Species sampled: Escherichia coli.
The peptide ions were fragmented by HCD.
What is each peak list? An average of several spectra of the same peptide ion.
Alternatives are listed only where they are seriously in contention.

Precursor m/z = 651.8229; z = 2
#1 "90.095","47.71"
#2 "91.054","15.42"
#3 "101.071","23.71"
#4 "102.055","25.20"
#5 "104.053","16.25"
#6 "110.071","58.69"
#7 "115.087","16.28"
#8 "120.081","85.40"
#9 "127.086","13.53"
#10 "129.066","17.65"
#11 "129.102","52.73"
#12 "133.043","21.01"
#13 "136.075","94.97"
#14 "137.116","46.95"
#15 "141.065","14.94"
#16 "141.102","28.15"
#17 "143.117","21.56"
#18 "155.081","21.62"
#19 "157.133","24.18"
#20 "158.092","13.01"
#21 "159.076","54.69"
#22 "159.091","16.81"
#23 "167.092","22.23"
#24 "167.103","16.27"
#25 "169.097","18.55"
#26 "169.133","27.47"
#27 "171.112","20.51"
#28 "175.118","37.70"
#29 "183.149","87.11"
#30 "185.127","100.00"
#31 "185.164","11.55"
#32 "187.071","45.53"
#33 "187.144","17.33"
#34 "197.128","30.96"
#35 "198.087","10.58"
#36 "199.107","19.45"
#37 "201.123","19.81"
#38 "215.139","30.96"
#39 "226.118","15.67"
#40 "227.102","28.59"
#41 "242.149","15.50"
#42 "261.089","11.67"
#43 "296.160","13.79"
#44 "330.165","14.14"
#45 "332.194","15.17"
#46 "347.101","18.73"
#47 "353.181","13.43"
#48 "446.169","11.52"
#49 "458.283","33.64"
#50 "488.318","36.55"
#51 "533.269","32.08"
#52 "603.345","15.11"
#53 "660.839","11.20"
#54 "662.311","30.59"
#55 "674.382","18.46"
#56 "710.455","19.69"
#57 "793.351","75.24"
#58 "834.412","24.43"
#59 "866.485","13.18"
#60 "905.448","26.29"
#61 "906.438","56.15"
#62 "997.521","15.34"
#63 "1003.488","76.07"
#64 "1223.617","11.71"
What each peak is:
185.127 → y1 +R[Label:13C(6)15N(4)]
533.269 → y4 +NAY
662.311 → y5 +E
793.351 → y6 +M
906.438 → y7 +L
1003.488 → y8 +P
187.071 → b2 +DA
159.076 → a2
446.169 → MENA internal
102.055 → immonium E
104.053 → immonium M
136.075 → immonium Y
Peptide: DALPLMENAYR[Label:13C(6)15N(4)]
Posterior probability: 0.99
Chemical formula: C50[13C]6H89N11[15N]4O18S; Calculated mass: 1301.6313 Da; Explained intensity: 33%; Cleavages seen: 7 of 10; Source protein: Outer membrane protein assembly factor BamD (bamD, P0AC02); Order taken from the database: D1-A2, N8-Y10